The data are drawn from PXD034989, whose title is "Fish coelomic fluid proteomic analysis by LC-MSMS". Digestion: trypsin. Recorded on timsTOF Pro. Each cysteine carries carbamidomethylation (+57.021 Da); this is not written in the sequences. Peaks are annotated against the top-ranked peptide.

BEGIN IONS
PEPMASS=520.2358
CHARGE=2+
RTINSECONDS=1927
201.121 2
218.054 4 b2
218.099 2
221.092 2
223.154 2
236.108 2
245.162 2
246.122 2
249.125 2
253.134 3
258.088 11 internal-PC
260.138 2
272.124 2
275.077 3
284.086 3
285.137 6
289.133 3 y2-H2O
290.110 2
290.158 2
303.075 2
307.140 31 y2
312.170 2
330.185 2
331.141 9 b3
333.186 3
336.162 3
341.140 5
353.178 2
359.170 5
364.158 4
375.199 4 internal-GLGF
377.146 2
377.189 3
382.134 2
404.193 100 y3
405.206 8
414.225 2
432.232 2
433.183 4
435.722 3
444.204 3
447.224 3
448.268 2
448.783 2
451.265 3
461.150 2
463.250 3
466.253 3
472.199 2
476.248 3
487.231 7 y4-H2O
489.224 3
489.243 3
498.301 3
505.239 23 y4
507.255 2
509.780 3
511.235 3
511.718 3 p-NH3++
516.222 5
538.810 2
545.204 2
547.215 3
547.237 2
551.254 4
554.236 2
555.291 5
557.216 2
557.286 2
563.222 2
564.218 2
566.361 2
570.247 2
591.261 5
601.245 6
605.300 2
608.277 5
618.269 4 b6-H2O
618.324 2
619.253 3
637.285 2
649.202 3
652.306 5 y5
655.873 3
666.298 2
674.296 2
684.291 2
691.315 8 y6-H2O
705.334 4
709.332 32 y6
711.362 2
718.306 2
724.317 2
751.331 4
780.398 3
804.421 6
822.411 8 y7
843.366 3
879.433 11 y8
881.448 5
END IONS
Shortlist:
#1 CGLGFTPCK - 99%
Mods: only the fixed ones
Calculated mass: 1038.4627 Da
Error: -5.4 ppm
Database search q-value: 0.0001
Protein match: Very low-density lipoprotein receptor-like (lrp13, A0A8C9ZWA4)
Residues: 30-38
Stretches of unproven order: C8-K9